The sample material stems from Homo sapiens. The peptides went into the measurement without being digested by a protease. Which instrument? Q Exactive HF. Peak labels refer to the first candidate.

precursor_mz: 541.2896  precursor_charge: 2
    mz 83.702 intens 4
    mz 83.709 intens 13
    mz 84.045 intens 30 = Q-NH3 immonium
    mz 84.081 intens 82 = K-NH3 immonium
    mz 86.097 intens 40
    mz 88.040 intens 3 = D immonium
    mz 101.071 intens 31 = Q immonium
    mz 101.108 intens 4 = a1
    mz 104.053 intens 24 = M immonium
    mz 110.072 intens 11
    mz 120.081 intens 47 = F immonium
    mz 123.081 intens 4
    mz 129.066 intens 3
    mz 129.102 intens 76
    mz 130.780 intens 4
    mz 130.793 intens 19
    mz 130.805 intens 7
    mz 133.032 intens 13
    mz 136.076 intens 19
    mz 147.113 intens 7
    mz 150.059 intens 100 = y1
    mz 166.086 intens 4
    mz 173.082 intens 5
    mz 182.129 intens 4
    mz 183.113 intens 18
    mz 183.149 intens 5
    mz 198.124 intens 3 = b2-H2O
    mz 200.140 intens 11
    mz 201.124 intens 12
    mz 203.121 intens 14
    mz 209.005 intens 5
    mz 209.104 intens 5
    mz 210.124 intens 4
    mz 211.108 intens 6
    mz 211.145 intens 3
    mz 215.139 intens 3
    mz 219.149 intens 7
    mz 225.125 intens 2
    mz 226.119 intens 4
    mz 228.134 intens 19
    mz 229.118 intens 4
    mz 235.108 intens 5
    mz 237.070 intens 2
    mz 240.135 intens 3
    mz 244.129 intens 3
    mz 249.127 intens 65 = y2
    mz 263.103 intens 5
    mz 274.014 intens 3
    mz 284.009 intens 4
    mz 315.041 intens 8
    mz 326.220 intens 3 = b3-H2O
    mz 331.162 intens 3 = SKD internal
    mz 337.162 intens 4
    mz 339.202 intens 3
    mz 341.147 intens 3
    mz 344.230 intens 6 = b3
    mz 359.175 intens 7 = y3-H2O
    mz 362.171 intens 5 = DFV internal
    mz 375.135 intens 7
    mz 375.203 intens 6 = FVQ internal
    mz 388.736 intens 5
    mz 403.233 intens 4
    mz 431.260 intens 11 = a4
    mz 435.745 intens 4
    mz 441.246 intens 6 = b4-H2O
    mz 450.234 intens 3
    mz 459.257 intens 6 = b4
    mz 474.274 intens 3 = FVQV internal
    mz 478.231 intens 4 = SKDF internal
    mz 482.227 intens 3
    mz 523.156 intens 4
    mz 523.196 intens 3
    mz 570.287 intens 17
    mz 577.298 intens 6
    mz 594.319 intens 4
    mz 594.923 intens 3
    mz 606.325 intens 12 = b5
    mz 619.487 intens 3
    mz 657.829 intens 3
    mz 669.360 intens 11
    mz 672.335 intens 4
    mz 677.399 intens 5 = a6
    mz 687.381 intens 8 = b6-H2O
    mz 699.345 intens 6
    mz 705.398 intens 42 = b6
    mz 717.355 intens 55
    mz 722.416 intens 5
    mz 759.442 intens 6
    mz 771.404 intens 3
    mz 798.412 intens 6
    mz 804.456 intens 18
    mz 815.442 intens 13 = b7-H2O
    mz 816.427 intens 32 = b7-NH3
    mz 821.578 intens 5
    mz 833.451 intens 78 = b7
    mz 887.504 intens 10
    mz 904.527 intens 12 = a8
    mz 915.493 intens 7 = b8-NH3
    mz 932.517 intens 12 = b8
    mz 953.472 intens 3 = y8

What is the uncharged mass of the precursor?
(m/z − 1.00728) × 2 = 1080.565 Da.

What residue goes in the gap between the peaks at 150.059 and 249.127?
It works out to 99.068, which fits valine (V) (residue mass 99.068).

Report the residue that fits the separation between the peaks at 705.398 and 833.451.
The gap amounts to 128.053; the matching residue is glutamine (Q) at residue mass 128.059.

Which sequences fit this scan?
KSKDFVQVM (prob. 0.99)

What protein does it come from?
DNA-dependent protein kinase catalytic subunit (PRKDC, P78527), residues 2416 to 2424.

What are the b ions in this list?
b3, b4, b5, b6, b7 and b8.

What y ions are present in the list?
y1, y2 and y8.